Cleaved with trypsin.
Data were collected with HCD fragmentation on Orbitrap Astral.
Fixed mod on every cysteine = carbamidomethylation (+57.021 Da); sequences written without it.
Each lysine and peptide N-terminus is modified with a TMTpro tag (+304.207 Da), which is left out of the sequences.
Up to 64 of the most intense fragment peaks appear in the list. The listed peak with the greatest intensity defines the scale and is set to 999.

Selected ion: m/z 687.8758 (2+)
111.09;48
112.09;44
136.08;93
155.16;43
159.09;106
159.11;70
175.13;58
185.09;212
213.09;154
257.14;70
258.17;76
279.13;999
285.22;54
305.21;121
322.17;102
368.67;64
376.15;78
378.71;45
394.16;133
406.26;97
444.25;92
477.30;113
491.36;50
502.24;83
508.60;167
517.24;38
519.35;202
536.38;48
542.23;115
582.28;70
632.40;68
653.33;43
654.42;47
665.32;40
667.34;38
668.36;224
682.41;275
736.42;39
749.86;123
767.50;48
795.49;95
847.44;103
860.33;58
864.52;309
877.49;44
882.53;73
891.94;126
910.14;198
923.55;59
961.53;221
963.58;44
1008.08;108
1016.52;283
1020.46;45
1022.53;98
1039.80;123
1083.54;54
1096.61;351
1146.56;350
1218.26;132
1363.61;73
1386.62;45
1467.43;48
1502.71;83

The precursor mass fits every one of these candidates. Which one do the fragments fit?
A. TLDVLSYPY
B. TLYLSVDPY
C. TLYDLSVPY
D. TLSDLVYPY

Choose B, TLYLSVDPY.

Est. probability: 99%
Fragment assignments:
136.08 → imm(Y)
279.13 → y2
305.21 → whole tag
376.15 → y3-H2O
394.16 → y3
406.26 → b1
491.36 → a2
519.35 → b2
654.42 → a3
682.41 → b3
767.50 → a4
795.49 → b4
864.52 → b5-H2O
882.53 → b5
963.58 → b6-H2O
1096.61 → b7